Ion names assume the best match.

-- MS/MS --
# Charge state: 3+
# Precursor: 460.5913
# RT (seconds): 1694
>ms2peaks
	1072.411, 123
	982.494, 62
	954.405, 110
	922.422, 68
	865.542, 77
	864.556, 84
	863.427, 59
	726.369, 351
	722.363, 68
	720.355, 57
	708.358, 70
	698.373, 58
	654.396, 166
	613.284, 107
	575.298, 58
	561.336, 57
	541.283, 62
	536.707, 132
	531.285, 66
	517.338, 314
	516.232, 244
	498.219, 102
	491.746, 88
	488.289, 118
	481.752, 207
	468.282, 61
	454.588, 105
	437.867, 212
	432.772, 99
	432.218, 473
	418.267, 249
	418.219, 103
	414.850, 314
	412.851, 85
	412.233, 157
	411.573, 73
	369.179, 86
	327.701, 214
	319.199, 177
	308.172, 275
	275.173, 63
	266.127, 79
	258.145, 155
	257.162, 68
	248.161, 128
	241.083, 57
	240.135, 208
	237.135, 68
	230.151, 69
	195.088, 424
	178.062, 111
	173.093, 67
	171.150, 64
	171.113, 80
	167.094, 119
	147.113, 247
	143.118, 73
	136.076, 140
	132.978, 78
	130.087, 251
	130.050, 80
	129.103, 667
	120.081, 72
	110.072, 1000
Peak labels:
m/z 147.113: y1 +K
m/z 248.161: y2 +T
m/z 319.199: y3 +A
m/z 418.267: y4 +V
m/z 517.338: y5 +V
m/z 654.396: y6 +H
m/z 327.701: y6++
m/z 432.772: y8++ +PL
m/z 561.336: y10++ +KE
m/z 130.050: b1 +(+42.01)-S
m/z 516.232: b4 +EKE
m/z 613.284: b5 +P
m/z 726.369: b6 +L
m/z 863.427: b7 +H
m/z 432.218: b7++
m/z 481.752: b8++ +V
m/z 531.285: b9++ +V
m/z 129.103: y1-H2O
m/z 130.087: y1-NH3
m/z 230.151: y2-H2O
m/z 488.289: y9-H2O++
m/z 241.083: b2-H2O
m/z 369.179: b3-H2O
m/z 498.219: b4-H2O
m/z 708.358: b6-H2O
m/z 698.373: a6
m/z 454.588: p-H2O+++
m/z 143.118: int VA-CO
m/z 171.113: int VA
m/z 173.093: int AT
m/z 237.135: int HV
m/z 240.135: int EK-H2O
m/z 258.145: int EK
m/z 468.282: int KEPL
m/z 110.072: imm(H)
Likeliest peptide: (+42.01)-SEKEPLHVVATK
P(correct): 99%
PTMs: acetylation on the N-terminus
Formula: C61H102N16O20
Mass error: +4.7 ppm
Explained intensity: 66%
Bonds covered: 10 of 11
From protein: Protein THEMIS (THEMIS, Q8N1K5)
Protein's organism: Homo sapiens

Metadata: Organism of origin: Homo sapiens. Cleaved with trypsin. Precursor fragmentation: HCD.